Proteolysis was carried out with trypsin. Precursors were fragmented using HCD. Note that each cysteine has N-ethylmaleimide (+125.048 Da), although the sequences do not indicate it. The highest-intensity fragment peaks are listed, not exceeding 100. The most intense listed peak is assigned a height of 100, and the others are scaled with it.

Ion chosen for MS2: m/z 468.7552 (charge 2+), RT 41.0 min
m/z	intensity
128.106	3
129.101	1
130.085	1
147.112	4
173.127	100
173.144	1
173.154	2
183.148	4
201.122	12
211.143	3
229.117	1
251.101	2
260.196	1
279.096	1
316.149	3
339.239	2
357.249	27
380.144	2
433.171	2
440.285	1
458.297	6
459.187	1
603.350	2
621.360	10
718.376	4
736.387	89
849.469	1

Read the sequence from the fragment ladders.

In neutral form, the 2+ precursor at m/z 468.7552 has a mass of 935.496 Da.

Take water plus a proton (19.018) as the start and read the y series from the C-terminus:
y1 147.112: +128.094 = K
y2 260.196: +113.084 = L/I
y3 357.249: +97.053 = P
y4 458.297: +101.048 = T
y5 621.360: +163.063 = Y
y6 736.387: +115.027 = D
y7 849.469: +113.082 = L/I
Delta (MH+ - last y): 87.03 = S

b ladder, starting at 1.007 for a proton, read from the N-terminus:
b2 201.122: +200.115 = maybe L/I + S, or T + V; order not shown
b3 316.149: +115.027 = D

Match = SIDYTPIK, mass (calc.) = 935.496 Da. These steps cannot tell L from I.

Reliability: 99%
Assignments: y1-H2O at 129.101, y1-NH3 at 130.085, y1 at 147.112, a2 at 173.127, int(PI-CO) at 183.148, b2 at 201.122, int(PI) at 211.143, int(ID) at 229.117, int(DY-CO) at 251.101, y2 at 260.196, int(DY) at 279.096, b3 at 316.149, y3-H2O at 339.239, y3 at 357.249, int(DYT) at 380.144, y4-H2O at 440.285, y4 at 458.297, y5-H2O at 603.350, y5 at 621.360, y6-H2O at 718.376, y6 at 736.387, y7 at 849.469